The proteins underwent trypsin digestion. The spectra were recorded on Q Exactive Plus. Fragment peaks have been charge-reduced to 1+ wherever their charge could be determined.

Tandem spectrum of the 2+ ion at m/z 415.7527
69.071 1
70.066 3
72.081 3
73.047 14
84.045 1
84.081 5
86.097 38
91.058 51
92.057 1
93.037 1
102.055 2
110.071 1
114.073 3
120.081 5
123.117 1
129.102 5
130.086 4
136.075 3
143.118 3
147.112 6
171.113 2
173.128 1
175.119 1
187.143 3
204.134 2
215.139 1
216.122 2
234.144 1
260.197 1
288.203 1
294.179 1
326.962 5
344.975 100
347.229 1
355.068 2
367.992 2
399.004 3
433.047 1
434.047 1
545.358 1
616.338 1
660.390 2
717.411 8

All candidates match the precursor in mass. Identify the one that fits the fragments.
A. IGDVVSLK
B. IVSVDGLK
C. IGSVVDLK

A: IGDVVSLK. The counts of b and y ions that match are 7 for A, 3 for B and 5 for C.

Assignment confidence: near certain, 99%
Identified fragments:
immonium V 72.081
immonium K-NH3 84.081
immonium L/I 86.097
y1-H2O 129.102
y1-NH3 130.086
a2 143.118
y1 147.112
b2 171.113
y4-NH3 2+ 215.139
y2 260.197
y3 347.229
y5 545.358
y6 660.390
y7 717.411